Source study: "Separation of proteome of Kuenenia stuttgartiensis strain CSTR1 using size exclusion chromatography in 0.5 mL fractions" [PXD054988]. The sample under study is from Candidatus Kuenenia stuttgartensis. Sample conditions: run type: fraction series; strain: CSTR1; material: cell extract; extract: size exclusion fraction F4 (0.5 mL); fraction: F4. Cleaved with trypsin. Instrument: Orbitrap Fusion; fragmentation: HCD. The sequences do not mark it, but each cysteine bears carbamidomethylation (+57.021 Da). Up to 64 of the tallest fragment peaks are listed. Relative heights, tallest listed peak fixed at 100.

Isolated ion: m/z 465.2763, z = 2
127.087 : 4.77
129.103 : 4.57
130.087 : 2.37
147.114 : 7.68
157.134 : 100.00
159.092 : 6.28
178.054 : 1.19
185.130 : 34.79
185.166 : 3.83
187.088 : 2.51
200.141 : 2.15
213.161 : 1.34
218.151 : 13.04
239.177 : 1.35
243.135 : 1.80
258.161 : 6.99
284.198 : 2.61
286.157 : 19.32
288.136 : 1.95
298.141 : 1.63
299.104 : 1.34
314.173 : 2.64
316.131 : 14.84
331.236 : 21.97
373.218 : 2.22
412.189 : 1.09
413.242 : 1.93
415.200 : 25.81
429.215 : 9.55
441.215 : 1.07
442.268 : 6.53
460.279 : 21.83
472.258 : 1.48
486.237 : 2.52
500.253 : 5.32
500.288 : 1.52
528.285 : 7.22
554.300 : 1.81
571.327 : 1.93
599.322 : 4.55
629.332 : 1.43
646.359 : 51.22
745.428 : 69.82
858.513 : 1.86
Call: AIVWELAK [high]
Modified residues: none
Theoretical neutral mass: 928.5382 Da
Bond coverage: 7 of 7
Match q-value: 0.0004
Taxon: Kuenenia stuttgartiensis
Residues the ladder does not order: none
Peak labels:
mz,ion
129.10,y1-H2O
130.09,y1-NH3
147.11,y1
157.13,a2
159.09,immonium W
185.13,b2
185.17,internal IV-CO
200.14,y2-H2O
213.16,internal IV
218.15,y2
243.14,internal EL
258.16,internal VW-CO
284.20,b3
286.16,internal VW
288.14,internal WE-CO
314.17,internal ELA
316.13,internal WE
331.24,y3
373.22,y6++
415.20,internal VWE
429.22,internal WEL
442.27,y4-H2O
460.28,y4
500.25,internal WELA
528.29,internal IVWE
571.33,a5
599.32,b5
629.33,y5-NH3
646.36,y5
745.43,y6
858.51,y7